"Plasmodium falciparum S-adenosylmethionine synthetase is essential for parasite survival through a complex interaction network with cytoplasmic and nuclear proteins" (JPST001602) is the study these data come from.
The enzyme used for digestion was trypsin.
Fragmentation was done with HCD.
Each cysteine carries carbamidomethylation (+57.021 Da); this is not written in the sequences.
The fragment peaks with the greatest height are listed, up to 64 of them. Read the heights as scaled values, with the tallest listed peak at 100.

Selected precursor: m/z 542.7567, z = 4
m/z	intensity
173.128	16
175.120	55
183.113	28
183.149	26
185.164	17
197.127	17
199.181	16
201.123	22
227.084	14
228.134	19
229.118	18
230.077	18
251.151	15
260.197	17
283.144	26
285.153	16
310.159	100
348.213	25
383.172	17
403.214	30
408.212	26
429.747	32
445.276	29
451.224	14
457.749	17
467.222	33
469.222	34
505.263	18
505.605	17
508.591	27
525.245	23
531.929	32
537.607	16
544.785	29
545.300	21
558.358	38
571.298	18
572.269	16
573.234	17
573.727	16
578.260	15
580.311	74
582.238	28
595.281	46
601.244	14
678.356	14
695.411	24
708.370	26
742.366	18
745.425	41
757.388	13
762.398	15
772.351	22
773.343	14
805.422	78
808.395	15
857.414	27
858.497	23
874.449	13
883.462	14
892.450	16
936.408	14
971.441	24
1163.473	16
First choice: EHGHSASLNDDLSPLQYER
Confidence: fairly confident
Modified residues: none
Intensity explained: 27%
Bond coverage: 7 of 18
Observed mass: 2166.998 Da
Fragment ions:
175.120,y1
403.214,y6(2+)
467.222,y3
525.245,b15(3+)
573.234,b11-18(2+)
573.727,b11-17(2+)
578.260,y4-17
582.238,b11(2+)
595.281,y4
601.244,b6-18
708.370,y5
805.422,y6
874.449,y7-18
892.450,y7
1163.473,b11